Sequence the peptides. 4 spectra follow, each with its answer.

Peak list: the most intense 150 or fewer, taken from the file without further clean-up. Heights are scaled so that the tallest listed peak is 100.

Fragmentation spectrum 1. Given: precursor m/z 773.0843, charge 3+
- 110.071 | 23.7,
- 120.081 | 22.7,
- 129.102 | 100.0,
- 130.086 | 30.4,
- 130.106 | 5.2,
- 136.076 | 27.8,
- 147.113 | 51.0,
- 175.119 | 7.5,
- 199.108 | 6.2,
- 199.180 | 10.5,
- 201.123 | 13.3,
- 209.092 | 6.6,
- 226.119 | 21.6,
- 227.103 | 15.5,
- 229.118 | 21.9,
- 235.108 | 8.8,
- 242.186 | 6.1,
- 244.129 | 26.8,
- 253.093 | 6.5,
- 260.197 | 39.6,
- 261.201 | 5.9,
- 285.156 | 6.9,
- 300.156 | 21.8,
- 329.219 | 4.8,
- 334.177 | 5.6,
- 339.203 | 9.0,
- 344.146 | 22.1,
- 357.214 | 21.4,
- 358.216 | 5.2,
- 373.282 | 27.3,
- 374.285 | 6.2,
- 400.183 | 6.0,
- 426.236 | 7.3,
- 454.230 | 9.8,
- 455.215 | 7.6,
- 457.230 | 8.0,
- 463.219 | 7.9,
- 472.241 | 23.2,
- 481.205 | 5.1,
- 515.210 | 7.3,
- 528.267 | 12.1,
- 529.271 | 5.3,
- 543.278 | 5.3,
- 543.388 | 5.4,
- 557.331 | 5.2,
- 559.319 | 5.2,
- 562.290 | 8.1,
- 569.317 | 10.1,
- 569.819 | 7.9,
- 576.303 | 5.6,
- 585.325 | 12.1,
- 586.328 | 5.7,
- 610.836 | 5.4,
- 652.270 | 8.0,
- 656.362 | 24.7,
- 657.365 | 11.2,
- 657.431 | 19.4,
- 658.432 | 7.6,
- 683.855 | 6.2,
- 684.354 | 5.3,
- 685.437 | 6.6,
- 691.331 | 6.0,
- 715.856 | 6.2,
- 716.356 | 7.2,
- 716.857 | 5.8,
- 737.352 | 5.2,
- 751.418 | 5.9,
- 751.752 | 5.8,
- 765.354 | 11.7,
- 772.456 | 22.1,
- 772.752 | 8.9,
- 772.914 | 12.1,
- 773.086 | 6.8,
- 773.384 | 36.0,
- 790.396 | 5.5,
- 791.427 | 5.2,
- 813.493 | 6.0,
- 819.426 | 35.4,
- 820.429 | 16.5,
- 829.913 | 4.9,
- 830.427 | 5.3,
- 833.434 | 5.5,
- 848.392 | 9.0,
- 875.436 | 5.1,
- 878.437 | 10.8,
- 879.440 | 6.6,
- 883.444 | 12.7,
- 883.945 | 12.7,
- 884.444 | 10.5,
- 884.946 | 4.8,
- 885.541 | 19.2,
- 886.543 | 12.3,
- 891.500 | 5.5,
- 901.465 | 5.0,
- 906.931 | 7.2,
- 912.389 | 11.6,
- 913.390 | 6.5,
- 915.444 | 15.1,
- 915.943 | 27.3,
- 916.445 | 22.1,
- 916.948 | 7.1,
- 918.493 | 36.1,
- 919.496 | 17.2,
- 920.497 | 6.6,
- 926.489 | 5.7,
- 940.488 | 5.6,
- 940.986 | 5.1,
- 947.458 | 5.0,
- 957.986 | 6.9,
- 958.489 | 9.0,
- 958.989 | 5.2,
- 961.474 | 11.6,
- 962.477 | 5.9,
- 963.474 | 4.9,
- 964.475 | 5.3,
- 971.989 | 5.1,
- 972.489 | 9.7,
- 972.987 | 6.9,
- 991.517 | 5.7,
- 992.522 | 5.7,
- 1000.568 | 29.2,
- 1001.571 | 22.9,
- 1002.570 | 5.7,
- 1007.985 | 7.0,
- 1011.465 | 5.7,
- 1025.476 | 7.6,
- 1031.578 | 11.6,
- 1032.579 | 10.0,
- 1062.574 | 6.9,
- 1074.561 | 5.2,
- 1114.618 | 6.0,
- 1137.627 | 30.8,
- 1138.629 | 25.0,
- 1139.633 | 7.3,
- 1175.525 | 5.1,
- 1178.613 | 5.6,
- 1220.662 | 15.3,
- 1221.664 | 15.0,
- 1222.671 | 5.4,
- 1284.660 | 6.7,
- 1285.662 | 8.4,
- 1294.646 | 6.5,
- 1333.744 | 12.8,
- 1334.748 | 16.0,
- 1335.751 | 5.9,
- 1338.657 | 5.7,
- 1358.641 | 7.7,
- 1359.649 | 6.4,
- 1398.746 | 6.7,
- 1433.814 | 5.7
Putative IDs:
1. KDIDLAYVLM[Oxidation]HDLDNGILIK isolated at M+2 (very high)
Labelled peaks:
  110.07 immonium H
  129.10 y1-H2O
  130.09 y1-NH3
  130.11 y1-H2O isotope
  136.08 immonium Y
  147.11 y1
  201.12 int(DI-CO)
  226.12 b2-H2O
  227.10 b2-NH3
  229.12 int(DI)
  235.11 int(AY)
  242.19 y2-H2O
  244.13 b2
  253.09 int(HD)
  260.20 y2
  261.20 y2 isotope
  285.16 int(NGI)
  300.16 int(DLA)
  329.22 y6++
  334.18 int(AYV)
  339.20 b3-H2O
  344.15 int(DID)
  357.21 b3
  358.22 b3 isotope
  373.28 y3
  374.29 y3 isotope
  400.18 int(LDNG)
  454.23 b4-H2O
  455.22 b4-NH3
  457.23 int(DIDL)
  463.22 int(DLAY)
  472.24 b4
  481.21 int(HDLD)
  543.39 y5
  557.33 a5
  569.32 y10++
  569.82 y10++ isotope
  585.33 b5
  586.33 b5 isotope
  656.36 b6
  657.37 b6 isotope
  657.43 y6
  658.43 y6 isotope
  715.86 b12++
  716.36 b12++ isotope
  716.86 b12++ 2nd isotope
  791.43 a7
  819.43 b7
  820.43 b7 isotope
  829.91 b14++
  830.43 b14++ isotope
  885.54 y8
  886.54 y8 isotope
  901.47 b8-NH3
  906.93 b16-NH3++
  915.44 b16++
  915.94 b16++ isotope
  916.45 b16++ 2nd isotope
  916.95 b16++ 3rd isotope
  918.49 b8
  919.50 b8 isotope
  920.50 b8 2nd isotope
  971.99 b17++
  972.49 b17++ isotope
  972.99 b17++ 2nd isotope
  1000.57 y9
  1001.57 y9 isotope
  1002.57 y9 2nd isotope
  1031.58 b9
  1032.58 b9 isotope
  1114.62 b10-CH4SO
  1137.63 y10
  1138.63 y10 isotope
  1139.63 y10 2nd isotope
  1178.61 b10
  1220.66 y11-CH4SO
  1221.66 y11-CH4SO isotope
  1222.67 y11-CH4SO 2nd isotope
  1284.66 y11
  1285.66 y11 isotope
  1333.74 y12-CH4SO
  1334.75 y12-CH4SO isotope
  1335.75 y12-CH4SO 2nd isotope

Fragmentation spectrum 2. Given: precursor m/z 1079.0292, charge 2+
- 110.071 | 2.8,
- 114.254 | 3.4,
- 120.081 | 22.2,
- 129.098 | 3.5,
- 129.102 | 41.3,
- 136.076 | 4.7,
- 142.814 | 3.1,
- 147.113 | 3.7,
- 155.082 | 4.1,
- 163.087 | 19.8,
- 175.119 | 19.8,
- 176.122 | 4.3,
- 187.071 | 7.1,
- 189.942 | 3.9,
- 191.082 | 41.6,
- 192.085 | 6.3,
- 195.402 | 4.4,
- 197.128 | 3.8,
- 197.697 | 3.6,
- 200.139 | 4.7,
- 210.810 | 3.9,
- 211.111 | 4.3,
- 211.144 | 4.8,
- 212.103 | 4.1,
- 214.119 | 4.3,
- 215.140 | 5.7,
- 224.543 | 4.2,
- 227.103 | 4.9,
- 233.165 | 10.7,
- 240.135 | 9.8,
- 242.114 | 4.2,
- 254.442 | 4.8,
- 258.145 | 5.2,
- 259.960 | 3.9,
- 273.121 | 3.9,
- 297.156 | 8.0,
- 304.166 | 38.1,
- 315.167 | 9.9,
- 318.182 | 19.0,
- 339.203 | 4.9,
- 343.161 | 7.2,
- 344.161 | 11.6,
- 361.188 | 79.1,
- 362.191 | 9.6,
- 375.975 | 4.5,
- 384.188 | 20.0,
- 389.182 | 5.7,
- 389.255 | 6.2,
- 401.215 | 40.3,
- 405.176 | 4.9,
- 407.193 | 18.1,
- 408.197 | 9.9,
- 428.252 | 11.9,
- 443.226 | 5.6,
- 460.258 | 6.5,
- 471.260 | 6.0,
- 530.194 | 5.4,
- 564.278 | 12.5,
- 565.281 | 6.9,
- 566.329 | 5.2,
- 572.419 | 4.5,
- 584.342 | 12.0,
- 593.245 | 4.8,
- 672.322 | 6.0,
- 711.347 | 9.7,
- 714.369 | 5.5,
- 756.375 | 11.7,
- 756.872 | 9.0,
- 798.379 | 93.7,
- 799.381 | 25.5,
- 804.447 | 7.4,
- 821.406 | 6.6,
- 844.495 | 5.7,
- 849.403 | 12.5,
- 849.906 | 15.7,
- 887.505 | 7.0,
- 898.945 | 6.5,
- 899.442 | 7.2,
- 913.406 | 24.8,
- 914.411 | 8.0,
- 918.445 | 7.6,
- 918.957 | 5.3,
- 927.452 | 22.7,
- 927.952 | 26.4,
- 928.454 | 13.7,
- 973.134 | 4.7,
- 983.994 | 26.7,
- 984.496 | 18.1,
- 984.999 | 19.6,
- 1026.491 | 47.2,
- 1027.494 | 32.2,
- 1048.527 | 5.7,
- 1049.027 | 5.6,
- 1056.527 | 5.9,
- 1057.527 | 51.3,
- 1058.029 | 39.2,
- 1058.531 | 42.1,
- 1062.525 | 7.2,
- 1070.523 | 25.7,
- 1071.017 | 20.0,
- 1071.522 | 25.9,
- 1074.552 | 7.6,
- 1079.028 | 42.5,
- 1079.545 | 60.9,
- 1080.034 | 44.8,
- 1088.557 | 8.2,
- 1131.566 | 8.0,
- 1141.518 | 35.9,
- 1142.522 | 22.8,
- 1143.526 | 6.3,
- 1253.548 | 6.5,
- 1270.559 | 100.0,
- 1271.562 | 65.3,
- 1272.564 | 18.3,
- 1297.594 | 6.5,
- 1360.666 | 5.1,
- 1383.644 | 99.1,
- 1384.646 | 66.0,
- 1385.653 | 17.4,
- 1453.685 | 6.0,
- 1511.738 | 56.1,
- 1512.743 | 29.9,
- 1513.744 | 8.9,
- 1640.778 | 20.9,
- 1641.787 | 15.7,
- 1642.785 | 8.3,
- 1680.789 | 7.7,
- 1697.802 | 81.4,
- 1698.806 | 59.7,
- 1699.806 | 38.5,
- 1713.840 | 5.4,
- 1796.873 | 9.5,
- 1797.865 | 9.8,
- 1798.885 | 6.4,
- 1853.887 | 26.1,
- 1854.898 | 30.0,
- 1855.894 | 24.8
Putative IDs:
1. [Acetyl]-FIGVGEKIEDLDSFYPER isolated at M+1 (very high)
Labelled peaks:
  120.08 immonium F
  136.08 immonium Y
  175.12 y1
  176.12 y1 isotope
  187.07 int(GE)
  214.12 int(GVG)
  227.10 int(PE)
  240.14 int(EK-H2O)
  258.15 int(EK)
  297.16 int(GEK-H2O)
  304.17 y2
  315.17 int(GEK)
  343.16 int(GVGE)
  384.19 y3-NH3
  401.22 y3
  408.20 int(FYP)
  428.25 int(GEKI)
  564.28 y4
  565.28 y4 isotope
  711.35 y5
  756.38 y12++
  756.87 y12++ isotope
  798.38 y6
  799.38 y6 isotope
  849.40 y14++
  849.91 y14++ isotope
  898.95 y15++
  899.44 y15++ isotope
  913.41 y7
  914.41 y7 isotope
  918.45 b16-NH3++
  918.96 b16-NH3++ isotope
  927.45 y16++
  927.95 y16++ isotope
  928.45 y16++ 2nd isotope
  983.99 y17++
  984.50 y17++ isotope
  985.00 y17++ 2nd isotope
  1026.49 y8
  1027.49 y8 isotope
  1141.52 y9
  1142.52 y9 isotope
  1143.53 y9 2nd isotope
  1270.56 y10
  1271.56 y10 isotope
  1272.56 y10 2nd isotope
  1383.64 y11
  1384.65 y11 isotope
  1385.65 y11 2nd isotope
  1511.74 y12
  1512.74 y12 isotope
  1513.74 y12 2nd isotope
  1640.78 y13
  1641.79 y13 isotope
  1642.79 y13 2nd isotope
  1680.79 y14-NH3
  1697.80 y14
  1698.81 y14 isotope
  1699.81 y14 2nd isotope
  1796.87 y15
  1797.87 y15 isotope
  1798.89 y15 2nd isotope
  1853.89 y16
  1854.90 y16 isotope
  1855.89 y16 2nd isotope

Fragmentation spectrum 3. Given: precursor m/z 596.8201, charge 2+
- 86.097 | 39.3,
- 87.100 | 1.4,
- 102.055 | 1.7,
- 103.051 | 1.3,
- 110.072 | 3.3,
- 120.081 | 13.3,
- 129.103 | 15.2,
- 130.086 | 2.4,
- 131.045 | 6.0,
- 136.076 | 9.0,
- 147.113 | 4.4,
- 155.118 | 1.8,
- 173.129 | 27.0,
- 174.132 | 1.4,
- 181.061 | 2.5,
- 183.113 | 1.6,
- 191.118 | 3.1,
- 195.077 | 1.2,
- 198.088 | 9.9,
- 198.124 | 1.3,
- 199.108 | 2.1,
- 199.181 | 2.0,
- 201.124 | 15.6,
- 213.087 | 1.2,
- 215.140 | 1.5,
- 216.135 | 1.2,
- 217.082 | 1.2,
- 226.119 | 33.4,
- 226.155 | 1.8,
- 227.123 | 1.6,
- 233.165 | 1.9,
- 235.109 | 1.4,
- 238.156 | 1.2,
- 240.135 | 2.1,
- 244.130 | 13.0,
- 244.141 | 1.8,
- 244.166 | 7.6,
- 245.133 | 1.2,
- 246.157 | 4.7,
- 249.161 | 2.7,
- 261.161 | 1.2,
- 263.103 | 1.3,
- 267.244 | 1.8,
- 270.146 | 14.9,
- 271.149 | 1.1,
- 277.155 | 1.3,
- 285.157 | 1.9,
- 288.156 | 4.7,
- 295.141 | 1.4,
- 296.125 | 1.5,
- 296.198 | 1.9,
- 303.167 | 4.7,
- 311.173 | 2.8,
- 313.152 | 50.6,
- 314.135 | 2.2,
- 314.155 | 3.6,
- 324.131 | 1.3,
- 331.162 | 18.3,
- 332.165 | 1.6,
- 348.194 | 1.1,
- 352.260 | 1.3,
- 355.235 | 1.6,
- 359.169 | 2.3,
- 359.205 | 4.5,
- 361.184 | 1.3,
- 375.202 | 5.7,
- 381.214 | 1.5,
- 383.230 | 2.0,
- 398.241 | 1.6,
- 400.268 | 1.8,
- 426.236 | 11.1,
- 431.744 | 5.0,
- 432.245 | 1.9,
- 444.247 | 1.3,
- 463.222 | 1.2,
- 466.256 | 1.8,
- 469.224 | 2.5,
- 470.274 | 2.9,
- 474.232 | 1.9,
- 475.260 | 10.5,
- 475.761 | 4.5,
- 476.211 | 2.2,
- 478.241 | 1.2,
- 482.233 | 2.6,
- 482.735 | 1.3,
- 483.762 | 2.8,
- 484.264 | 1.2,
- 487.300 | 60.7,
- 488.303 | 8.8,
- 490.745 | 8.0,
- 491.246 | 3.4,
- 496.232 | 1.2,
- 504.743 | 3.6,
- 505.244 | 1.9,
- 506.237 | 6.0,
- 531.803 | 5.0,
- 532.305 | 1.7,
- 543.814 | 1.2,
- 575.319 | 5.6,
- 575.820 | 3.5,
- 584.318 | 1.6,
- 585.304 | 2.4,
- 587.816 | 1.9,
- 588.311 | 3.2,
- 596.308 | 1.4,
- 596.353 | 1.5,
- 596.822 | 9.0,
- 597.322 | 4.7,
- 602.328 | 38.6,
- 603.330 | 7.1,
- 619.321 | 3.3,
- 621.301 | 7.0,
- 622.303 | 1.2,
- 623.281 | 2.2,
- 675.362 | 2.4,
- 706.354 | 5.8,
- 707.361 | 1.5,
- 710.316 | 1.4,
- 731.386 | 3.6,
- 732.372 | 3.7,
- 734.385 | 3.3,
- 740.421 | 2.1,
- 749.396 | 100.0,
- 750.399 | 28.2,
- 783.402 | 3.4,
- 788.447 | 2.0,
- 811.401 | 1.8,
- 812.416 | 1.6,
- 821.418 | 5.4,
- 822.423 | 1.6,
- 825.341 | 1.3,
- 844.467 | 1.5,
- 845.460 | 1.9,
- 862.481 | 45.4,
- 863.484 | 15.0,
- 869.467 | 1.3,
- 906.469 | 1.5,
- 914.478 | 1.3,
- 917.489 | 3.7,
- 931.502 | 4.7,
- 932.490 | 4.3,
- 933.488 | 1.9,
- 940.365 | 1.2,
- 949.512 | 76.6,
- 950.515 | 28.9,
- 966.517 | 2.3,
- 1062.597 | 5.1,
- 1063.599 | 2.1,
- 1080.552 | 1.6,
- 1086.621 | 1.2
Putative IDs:
1. [Acetyl]-SLSLFDSRPK isolated at M+1 (high)
Labelled peaks:
  86.10 immonium L/I
  87.10 immonium L/I isotope
  102.06 a1
  120.08 immonium F
  129.10 y1-H2O
  130.09 y1-NH3
  147.11 y1
  173.13 int(LS-CO)
  174.13 int(LS-CO) isotope
  183.11 int(LS-H2O)
  201.12 int(LS)
  215.14 a2
  226.16 y2-H2O
  233.17 int(LF-CO)
  235.11 int(FD-CO)
  244.14 int(SR)
  244.17 y2
  261.16 int(LF)
  263.10 int(FD)
  348.19 int(SLF)
  359.17 int(DSR)
  375.20 y6++
  400.27 y3
  431.74 y7++
  432.25 y7++ isotope
  463.22 int(SLFD)
  466.26 y8-H2O++
  470.27 y4-NH3
  475.26 y8++
  475.76 y8++ isotope
  487.30 y4
  488.30 y4 isotope
  506.24 int(FDSR)
  531.80 y9++
  532.31 y9++ isotope
  584.32 y5-H2O
  585.30 y5-NH3
  587.82 parent-NH3++
  588.31 parent-NH3++ isotope
  602.33 y5
  603.33 y5 isotope
  731.39 y6-H2O
  732.37 y6-NH3
  749.40 y6
  750.40 y6 isotope
  844.47 y7-H2O
  845.46 y7-NH3
  862.48 y7
  863.48 y7 isotope
  931.50 y8-H2O
  932.49 y8-NH3
  933.49 y8-NH3 isotope
  949.51 y8
  950.52 y8 isotope
  1062.60 y9
  1063.60 y9 isotope

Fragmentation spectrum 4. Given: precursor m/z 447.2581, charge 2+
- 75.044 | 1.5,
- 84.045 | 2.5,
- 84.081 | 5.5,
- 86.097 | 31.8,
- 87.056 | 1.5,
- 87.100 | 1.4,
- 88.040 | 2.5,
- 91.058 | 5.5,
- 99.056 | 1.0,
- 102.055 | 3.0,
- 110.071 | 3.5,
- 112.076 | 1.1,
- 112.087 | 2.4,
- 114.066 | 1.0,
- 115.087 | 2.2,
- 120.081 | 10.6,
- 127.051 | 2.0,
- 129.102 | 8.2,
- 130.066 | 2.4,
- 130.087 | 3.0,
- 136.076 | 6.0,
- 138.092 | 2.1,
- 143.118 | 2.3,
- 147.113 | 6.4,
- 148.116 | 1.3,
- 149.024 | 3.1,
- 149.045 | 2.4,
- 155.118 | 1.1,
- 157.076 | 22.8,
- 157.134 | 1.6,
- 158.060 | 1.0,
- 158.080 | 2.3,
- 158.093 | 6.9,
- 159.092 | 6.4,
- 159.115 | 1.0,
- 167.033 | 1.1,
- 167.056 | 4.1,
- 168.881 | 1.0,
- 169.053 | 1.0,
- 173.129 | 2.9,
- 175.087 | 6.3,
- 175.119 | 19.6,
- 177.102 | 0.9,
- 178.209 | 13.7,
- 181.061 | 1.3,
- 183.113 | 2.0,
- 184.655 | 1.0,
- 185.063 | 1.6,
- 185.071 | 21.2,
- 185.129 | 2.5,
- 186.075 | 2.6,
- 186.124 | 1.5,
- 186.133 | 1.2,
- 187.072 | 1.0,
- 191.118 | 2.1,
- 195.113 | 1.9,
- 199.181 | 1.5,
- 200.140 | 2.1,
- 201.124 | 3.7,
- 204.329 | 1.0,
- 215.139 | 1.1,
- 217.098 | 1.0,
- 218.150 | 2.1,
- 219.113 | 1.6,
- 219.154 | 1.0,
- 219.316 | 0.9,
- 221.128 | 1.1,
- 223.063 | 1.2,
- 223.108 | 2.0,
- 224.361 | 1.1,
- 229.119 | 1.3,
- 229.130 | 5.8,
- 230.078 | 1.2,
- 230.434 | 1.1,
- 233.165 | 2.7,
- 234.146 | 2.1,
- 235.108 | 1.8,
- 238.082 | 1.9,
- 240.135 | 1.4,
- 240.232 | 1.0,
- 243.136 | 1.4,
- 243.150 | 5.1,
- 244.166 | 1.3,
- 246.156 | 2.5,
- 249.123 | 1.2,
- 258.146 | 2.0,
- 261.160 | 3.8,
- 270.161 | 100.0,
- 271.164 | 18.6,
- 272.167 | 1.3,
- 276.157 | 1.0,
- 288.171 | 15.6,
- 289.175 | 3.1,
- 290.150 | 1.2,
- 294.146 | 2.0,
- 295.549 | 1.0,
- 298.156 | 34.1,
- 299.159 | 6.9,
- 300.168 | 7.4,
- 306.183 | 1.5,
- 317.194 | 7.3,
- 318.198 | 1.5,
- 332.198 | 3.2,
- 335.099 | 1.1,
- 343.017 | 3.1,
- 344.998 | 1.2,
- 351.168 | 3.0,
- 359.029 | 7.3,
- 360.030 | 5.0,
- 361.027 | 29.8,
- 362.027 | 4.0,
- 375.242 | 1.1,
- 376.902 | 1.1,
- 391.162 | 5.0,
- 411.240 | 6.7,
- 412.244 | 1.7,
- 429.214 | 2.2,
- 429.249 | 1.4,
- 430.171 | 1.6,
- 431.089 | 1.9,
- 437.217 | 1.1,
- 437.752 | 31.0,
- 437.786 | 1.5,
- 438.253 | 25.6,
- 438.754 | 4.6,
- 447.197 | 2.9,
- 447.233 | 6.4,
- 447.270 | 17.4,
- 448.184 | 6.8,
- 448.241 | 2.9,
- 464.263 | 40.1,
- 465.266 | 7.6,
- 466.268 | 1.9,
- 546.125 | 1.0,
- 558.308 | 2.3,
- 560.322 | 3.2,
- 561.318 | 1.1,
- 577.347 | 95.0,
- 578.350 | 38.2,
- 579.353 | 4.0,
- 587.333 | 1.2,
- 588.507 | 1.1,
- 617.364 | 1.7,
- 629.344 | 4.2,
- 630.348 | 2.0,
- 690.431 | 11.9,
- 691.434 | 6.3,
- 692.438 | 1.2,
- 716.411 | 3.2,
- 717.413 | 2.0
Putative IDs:
1. W[Oxidation]IIFAAR isolated at M+1 (very high)
Labelled peaks:
  86.10 immonium L/I
  87.10 immonium L/I isotope
  112.09 immonium R-NH3
  120.08 immonium F
  158.09 y1-NH3
  159.09 immonium W
  175.09 a1
  175.12 y1
  191.12 int(FA-CO)
  219.11 int(FA)
  229.13 y2-NH3
  233.17 int(IF-CO)
  246.16 y2
  261.16 int(IF)
  288.17 a2
  289.18 a2 isotope
  290.15 int(FAA)
  298.16 b2-H2O
  299.16 b2-H2O isotope
  300.17 y3-NH3
  317.19 y3
  318.20 y3 isotope
  332.20 int(IFA)
  411.24 b3-H2O
  412.24 b3-H2O isotope
  429.25 b3
  437.75 parent-H2O++
  438.25 parent-H2O++ isotope
  438.75 parent-H2O++ 2nd isotope
  464.26 y4
  465.27 y4 isotope
  466.27 y4 2nd isotope
  558.31 b4-H2O
  560.32 y5-NH3
  561.32 y5-NH3 isotope
  577.35 y5
  578.35 y5 isotope
  579.35 y5 2nd isotope
  629.34 b5-H2O
  630.35 b5-H2O isotope
  690.43 y6
  691.43 y6 isotope
  692.44 y6 2nd isotope

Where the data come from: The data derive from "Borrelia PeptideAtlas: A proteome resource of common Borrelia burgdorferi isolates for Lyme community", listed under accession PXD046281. The sample derives from Borreliella burgdorferi.